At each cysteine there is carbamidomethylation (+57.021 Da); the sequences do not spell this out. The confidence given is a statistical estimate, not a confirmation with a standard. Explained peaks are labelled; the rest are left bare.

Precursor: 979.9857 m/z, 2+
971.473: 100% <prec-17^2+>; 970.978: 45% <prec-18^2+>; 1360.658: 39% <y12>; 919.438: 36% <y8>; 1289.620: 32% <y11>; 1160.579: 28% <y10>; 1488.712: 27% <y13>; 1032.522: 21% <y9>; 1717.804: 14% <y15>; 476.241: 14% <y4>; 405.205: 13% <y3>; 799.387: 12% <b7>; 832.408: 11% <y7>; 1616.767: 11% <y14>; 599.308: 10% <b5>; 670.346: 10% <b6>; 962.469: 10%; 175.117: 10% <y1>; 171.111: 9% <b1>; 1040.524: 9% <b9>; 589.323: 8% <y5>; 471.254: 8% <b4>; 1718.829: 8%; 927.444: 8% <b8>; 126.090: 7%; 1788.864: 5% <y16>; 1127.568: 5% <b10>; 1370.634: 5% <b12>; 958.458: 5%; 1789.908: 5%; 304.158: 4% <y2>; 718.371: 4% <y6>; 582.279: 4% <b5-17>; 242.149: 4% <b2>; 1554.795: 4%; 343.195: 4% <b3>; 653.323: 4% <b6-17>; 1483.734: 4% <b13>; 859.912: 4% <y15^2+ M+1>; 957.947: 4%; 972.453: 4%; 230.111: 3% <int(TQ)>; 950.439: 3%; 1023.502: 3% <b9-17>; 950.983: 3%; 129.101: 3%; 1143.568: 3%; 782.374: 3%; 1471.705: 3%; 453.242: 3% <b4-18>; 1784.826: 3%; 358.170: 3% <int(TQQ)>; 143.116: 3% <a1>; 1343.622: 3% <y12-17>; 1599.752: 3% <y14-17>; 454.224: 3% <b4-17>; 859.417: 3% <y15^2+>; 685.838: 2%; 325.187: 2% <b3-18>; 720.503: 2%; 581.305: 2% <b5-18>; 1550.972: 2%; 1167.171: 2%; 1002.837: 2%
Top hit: (+42.01)-KATQQAEQLSNELATER 90%
Modified residues: acetylation on the N-terminus; Error: -7.0 ppm; Share of listed intensity explained: 88%; Bond coverage: 16 of 16; Source protein: Myosin-11 (MYH11, P35749); Location: 1761-1777; Measured neutral mass: 1957.957 Da

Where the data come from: The sample under study is from Homo sapiens. enzyme=trypsin. Peptide fragmentation: HCD.